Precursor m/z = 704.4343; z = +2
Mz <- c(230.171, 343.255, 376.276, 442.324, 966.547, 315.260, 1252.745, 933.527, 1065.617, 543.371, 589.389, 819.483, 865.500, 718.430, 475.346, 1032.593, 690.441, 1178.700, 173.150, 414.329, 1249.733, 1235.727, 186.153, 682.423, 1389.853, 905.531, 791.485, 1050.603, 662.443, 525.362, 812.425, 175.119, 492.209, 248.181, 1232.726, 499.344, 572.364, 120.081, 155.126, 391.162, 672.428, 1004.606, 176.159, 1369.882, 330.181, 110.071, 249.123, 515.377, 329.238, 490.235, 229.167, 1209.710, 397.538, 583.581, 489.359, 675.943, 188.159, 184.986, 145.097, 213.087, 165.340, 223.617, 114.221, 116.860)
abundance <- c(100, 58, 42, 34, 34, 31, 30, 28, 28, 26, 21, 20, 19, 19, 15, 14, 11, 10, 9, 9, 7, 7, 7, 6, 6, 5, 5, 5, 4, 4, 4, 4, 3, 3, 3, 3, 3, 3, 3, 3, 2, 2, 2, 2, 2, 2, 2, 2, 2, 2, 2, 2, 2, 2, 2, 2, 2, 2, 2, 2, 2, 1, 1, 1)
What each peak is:
  376.276 y1
  475.346 y2
  589.389 y3
  718.430 y4
  865.500 y5
  966.547 y6
  1065.617 y7
  343.255 b1
  442.324 b2
  543.371 b3
  690.441 b4
  819.483 b5
  933.527 b6
  1032.593 b7
  572.364 y3-NH3
  525.362 b3-H2O
  672.428 b4-H2O
  315.260 a1
  414.329 a2
  515.377 a3
  662.443 a4
  791.485 a5
  905.531 a6
  1004.606 a7
  249.123 internal TF
  391.162 internal FEN
  492.209 internal TFEN
  120.081 immonium F
  230.171 cleaved tag
First choice: [TMT6plex]-LVTFENVK[TMT6plex]
Assignment confidence: 0.99
Calculated monoisotopic mass: 1406.8539 Da
Mass error: +0.1 ppm
Bond coverage: 7 of 7
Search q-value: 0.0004
Protein: Protein transport protein Sec31A (SEC31A, A0A8C0Z5D1)
Neutral mass: 1406.854 Da
Order not fixed by the main ion series: none

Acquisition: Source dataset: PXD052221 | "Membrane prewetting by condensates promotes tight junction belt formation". The material is from Canis lupus familiaris. Conditions of this sample: strain: MDCK-II. Proteins were subjected to digestion with trypsin. MS instrument: Orbitrap Fusion Lumos.